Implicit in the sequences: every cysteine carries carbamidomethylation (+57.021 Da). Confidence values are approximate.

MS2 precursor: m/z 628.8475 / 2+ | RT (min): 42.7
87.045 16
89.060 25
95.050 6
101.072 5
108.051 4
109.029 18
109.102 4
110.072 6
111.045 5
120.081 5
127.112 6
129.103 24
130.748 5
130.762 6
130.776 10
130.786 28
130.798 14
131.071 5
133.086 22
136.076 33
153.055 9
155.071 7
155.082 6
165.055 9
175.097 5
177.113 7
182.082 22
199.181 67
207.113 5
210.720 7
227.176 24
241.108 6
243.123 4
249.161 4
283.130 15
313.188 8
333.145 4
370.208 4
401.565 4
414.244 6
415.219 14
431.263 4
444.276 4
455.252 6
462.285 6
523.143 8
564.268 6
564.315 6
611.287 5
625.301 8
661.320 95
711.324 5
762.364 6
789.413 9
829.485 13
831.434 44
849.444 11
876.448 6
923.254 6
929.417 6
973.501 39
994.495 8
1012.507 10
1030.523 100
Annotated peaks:
- y1 +Y, 182.08
- y2 +T, 283.13
- y5 +PPS, 564.27
- y6 +P, 661.32
- y7 +K, 789.41
- y8 +S, 876.45
- y9 +P, 973.50
- y10 +G, 1030.52
- b2 +IL, 227.18
- b9^2, 444.28
- y10-H2O, 1012.51
- a2, 199.18
- int(GP), 155.08
- int(PSK), 313.19
- int(GPSK), 370.21
- imm(Y), 136.08
Candidate peptides:
- ILGPSKPPPSTY (confidence 0.99)
Modifications: none; Chemical formula: C59H93N13O17; Monoisotopic mass: 1255.6812 Da; Cleavages seen: 9 of 11; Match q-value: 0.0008; Protein match: Proline and serine-rich protein 1 (PROSER1, Q86XN7); Position in protein: 182-193

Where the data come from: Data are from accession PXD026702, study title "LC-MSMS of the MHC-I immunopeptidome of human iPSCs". The origin of the sample is Homo sapiens. Sample conditions: strain: Fibro-iPSC; material: cells; treatment: interferon gamma; dose: 40 ng/mL; time: 72 hours; extract: MHC class I immunoprecipitation (W6/32). A protease was not used on the sample before the peptides were measured. Instrument = Q Exactive HF.